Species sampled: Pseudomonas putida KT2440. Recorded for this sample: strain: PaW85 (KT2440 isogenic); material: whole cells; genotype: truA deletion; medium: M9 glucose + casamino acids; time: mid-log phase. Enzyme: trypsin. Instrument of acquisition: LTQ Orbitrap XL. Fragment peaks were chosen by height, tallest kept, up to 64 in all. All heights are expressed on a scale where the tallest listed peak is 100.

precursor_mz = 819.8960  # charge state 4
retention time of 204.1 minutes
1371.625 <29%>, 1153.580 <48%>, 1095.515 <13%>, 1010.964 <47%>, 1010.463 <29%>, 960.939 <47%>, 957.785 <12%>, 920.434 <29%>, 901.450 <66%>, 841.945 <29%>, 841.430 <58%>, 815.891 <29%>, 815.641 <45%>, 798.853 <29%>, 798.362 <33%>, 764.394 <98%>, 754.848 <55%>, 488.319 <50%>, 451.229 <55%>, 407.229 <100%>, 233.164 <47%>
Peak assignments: {"y3+ +PYK": 407.229, "y7+": 764.394, "y8+ +H": 901.450, "y8++": 451.229, "y15++": 841.430, "b11+": 1371.625, "b12++ +H": 754.848, "b13++ +S": 798.362, "b16++ +PLD": 960.939, "b17++ +V": 1010.463, "b19++ +VA": 1095.515, "a2+": 233.164, "precursor-NH3++++": 815.641, "precursor-NH3++++ isotope": 815.891, "b17++ isotope": 1010.964}
Shortlist: {"FLGEHWAC[+57.0215]ELQHSPLDVVAWHGSNVPYK": 0.90}
Formula: C151H214N40O41S
Explained intensity: 79%
Bonds covered: 9 of 27
Taxon: Pseudomonas putida
Residues whose order the peaks leave open: F1-Q11, P14-D16, V18-A19, G22-V25, P26-K28